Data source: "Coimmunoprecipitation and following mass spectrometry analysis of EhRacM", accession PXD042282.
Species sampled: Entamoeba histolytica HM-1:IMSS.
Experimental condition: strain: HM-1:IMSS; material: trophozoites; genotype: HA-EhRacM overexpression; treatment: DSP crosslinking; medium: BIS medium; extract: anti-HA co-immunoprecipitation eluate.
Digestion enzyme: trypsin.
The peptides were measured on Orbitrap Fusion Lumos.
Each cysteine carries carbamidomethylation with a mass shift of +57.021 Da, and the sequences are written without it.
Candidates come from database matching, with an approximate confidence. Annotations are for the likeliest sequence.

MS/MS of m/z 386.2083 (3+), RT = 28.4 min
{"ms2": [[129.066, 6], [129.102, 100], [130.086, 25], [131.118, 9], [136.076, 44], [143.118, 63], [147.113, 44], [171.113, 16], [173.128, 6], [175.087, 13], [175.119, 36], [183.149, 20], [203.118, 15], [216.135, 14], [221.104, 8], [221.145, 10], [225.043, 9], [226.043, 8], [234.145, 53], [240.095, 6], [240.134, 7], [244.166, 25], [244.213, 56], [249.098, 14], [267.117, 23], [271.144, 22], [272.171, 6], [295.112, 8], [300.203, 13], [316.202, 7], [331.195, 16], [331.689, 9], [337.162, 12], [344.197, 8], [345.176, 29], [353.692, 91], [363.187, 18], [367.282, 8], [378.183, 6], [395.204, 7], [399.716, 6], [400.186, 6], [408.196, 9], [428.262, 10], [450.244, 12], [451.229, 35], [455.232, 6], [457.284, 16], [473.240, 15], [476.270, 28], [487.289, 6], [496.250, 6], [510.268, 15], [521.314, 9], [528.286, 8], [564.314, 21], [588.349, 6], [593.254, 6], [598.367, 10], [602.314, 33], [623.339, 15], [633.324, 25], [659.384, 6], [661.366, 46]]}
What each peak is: 175.119: y1, 451.229: y3, 564.314: y4, 661.366: y5, 399.716: y6^2, 528.286: y8^2, 496.250: b4, 455.232: y7-H2O^2, 331.195: a3, 395.204: internal KEH
First choice: TKEHPIFER
Chance of being right: 0.99
Mods: none
Molecular formula: C52H81N15O15
Error: -0.5 ppm
Backbone bonds with an ion: 6 of 8
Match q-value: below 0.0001
Taxon: Entamoeba histolytica
Precursor neutral mass: 1155.603 Da